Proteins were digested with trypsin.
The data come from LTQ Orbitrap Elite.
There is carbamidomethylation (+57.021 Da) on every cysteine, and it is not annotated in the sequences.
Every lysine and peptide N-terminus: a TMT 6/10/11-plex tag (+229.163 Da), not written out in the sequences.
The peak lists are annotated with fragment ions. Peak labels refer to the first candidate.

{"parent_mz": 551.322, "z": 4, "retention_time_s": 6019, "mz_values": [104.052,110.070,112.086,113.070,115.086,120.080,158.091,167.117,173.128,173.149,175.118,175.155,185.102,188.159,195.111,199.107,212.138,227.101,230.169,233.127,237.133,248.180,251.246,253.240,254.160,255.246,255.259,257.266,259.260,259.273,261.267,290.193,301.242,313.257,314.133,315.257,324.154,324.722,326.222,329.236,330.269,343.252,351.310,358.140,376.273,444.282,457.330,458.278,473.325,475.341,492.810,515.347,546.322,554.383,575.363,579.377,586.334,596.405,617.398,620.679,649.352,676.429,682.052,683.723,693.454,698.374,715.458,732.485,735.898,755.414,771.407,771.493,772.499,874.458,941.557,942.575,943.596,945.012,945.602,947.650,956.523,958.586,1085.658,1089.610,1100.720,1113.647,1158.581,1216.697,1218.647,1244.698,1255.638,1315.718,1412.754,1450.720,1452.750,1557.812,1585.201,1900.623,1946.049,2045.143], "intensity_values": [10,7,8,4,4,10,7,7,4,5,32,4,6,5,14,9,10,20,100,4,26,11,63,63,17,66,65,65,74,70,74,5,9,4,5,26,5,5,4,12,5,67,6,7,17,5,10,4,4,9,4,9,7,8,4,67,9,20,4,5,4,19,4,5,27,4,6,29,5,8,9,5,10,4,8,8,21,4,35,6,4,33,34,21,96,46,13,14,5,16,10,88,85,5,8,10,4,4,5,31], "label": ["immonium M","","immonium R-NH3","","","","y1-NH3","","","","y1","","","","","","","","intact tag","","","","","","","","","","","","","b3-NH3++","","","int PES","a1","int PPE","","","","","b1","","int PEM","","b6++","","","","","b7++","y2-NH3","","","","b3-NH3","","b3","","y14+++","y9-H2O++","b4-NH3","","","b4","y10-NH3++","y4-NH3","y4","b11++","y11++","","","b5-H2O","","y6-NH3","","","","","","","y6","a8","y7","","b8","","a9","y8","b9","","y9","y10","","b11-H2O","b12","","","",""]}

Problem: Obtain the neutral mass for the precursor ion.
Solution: It comes to 2201.259 Da, via (m/z − 1.00728) × 4.

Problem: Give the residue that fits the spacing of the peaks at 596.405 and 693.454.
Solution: The residue matching the gap of 97.049 is proline (P), residue mass 97.053.

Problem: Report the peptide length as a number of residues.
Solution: 15 amino acid residues.

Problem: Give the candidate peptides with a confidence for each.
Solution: LPRPPPPEMPESLKR - 0.99

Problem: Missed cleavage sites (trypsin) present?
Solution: After K14; 1 in total.